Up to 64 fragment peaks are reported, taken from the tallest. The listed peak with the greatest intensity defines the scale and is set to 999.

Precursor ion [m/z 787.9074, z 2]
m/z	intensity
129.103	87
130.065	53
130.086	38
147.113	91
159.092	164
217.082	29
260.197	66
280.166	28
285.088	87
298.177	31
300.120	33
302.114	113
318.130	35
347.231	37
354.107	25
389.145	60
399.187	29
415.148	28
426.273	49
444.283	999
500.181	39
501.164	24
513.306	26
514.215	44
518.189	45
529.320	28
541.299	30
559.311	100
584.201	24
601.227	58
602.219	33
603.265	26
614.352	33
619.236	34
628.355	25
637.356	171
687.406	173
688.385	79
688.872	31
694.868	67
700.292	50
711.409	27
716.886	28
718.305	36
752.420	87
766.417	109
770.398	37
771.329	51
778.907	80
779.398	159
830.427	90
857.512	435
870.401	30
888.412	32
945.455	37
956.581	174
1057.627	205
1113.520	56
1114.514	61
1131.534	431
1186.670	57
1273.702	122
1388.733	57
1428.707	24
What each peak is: 147.11 y1 +K; 260.20 y2 +L; 347.23 y3 +S; 444.28 y4 +P; 559.31 y5 +D; 687.41 y6 +K; 857.51 y8 +AV; 956.58 y9 +V; 1057.63 y10 +T; 529.32 y10++; 1186.67 y11 +E; 1273.70 y12 +S; 637.36 y12++; 1388.73 y13 +D; 694.87 y13++; 302.11 b2 +WD; 389.15 b3 +S; 518.19 b4 +E; 619.24 b5 +T; 718.31 b6 +V; 888.41 b8 +AV; 1131.53 b10 +KD; 1428.71 b13 +PSL; 129.10 y1-H2O; 130.09 y1-NH3; 426.27 y4-H2O; 541.30 y5-H2O; 628.36 y12-H2O++; 500.18 b4-H2O; 601.23 b5-H2O; 700.29 b6-H2O; 771.33 b7-H2O; 870.40 b8-H2O; 1113.52 b10-H2O; 1114.51 b10-NH3; 778.91 parent-H2O++; 779.40 parent-NH3++; 217.08 int(SE); 280.17 int(PSL-H2O); 298.18 int(PSL); 300.12 int(DPS); 318.13 int(SET); 159.09 imm(W)
Best match: WDSETVAVKDPSLK
P(correct): 99%
Precursor error: +0.9 ppm | Matched intensity: 83% | Backbone bonds with an ion: 12 of 13 | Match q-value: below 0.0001 | Measured neutral mass: 1573.800 Da | Residues whose order the peaks leave open: A7-V8

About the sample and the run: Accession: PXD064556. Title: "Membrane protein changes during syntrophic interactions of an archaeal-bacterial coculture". Organisms in this study: Nitratidesulfovibrio vulgaris str. Hildenborough and Methanococcus maripaludis S2. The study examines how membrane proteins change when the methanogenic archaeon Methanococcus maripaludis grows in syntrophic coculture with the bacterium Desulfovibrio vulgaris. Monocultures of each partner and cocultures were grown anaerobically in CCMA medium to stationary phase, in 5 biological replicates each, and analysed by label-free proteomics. Sample details: treatment: monoculture; material: whole cells; medium: CCMA medium, anaerobic, 37 °C; time: stationary phase. The sample was digested using trypsin. Spectra from Orbitrap Exploris 480, fragmentation method HCD.